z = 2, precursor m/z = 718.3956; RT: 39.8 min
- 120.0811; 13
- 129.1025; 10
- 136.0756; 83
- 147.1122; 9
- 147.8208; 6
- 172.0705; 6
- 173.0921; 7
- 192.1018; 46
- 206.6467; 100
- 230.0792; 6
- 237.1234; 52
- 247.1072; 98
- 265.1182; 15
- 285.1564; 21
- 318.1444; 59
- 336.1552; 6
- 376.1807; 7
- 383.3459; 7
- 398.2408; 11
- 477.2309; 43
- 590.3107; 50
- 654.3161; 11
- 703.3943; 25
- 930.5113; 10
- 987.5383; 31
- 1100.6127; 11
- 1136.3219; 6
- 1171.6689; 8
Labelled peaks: 129.1025 [y1-H2O], 136.0756 [immonium Y], 147.1122 [y1], 172.0705 [int. GN], 173.0921 [int. TA], 237.1234 [a2], 247.1072 [b2-H2O], 265.1182 [b2], 285.1564 [int. LGN], 318.1444 [b3-H2O], 336.1552 [b3], 376.1807 [y3], 398.2408 [int. LGNL], 477.2309 [y4], 590.3107 [y5], 703.3943 [y6], 930.5113 [y8], 987.5383 [y9], 1100.6127 [y10], 1171.6689 [y11]
Hits:
- YTALGNLILTNDK 0.99
Bond coverage: 9 of 12
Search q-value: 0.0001
From protein: Translation initiation factor 6 (eif6, Q8U3S8)
Residues: 103-115
Protein's organism: Pyrococcus furiosus

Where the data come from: The sample comes from Pyrococcus furiosus. Peptides were generated by digestion with trypsin. The mass spectrometer was Q Exactive HF.